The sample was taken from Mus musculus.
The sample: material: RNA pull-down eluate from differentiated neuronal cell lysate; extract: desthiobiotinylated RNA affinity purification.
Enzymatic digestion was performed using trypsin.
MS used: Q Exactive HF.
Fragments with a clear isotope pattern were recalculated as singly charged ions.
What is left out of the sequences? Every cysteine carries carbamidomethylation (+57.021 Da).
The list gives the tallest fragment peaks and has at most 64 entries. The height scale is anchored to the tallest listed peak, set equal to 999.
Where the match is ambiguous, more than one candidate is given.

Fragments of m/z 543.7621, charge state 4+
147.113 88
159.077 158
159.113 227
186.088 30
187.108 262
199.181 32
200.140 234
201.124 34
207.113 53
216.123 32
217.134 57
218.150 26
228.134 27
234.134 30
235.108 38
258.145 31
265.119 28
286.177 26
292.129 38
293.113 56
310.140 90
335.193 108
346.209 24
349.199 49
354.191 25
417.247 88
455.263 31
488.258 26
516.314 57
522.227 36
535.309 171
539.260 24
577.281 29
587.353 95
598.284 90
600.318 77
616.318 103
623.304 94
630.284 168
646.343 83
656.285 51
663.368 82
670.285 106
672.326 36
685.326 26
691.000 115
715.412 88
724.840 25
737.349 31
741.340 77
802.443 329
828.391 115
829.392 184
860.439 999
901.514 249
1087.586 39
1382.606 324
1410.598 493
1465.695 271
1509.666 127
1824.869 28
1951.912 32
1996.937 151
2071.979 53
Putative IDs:
1. TGQEYKPGNPSAAAVQTVSTK and a calcium ion in place of two protons (+37.947 Da), position not fixed by the fragments - toss-up
Neutral mass: 2171.019 Da
Peak labels:
1410.598  b14+
1382.606  a14+
535.309  y5+
159.077  b2+
1996.937  y19-NH3+
1509.666  b15+
691.000  y20+++
335.193  y3+
670.285  b13++
147.113  y1+
646.343  y6-NH3+
663.368  y6+
539.260  p-H2O++++